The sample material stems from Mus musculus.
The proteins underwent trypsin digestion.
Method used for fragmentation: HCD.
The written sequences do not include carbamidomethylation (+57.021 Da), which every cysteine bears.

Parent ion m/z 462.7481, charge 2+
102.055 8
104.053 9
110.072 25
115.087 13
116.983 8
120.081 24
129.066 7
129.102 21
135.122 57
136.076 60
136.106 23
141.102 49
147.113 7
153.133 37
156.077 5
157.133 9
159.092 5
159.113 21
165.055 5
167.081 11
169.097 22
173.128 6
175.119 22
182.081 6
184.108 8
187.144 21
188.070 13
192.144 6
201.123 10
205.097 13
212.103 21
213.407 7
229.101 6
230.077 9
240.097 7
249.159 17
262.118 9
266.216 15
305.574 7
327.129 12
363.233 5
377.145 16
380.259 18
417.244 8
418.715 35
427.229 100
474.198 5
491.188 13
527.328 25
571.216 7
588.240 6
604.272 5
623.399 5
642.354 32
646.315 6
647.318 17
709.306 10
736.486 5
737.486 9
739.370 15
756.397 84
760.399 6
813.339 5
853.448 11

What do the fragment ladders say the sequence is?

Taking the precursor at m/z 462.7481 with its charge of 2+, we get a neutral mass of 923.482 Da.

The y-ion series, read from the C-terminus, with a start of 19.018 (water plus a proton):
y1 153.133: +134.115 = K(+6.02)
y2 266.216: +113.083 = L/I
y3 380.259: +114.043 = N
y4 527.328: +147.069 = F
y5 642.354: +115.026 = D
y6 756.397: +114.043 = N
y7 853.448: +97.051 = P
The gap from the last y ion to the whole peptide (MH+) is 71.04, which corresponds to A

APNDFNLK[Label:13C(6)] is the matched peptide, and its calculated mass is 923.481 Da. The mass differences alone cannot distinguish L from I.

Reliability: 99%
Identified fragments: imm. F = 120.081 | y1-H2O = 135.122 | y1-NH3 = 136.106 | a2 = 141.102 | y1 = 153.133 | b2 = 169.097 | internal PN-CO = 184.108 | internal PN = 212.103 | internal ND = 230.077 | internal FN = 262.118 | y2 = 266.216 | internal PND = 327.129 | y3-NH3 = 363.233 | internal NDF = 377.145 | y3 = 380.259 | y7-NH3^2 = 418.715 | y7^2 = 427.229 | internal PNDF = 474.198 | internal NDFN = 491.188 | y4 = 527.328 | internal PNDFN = 588.240 | y5 = 642.354 | y6-NH3 = 739.370 | y6 = 756.397 | y7 = 853.448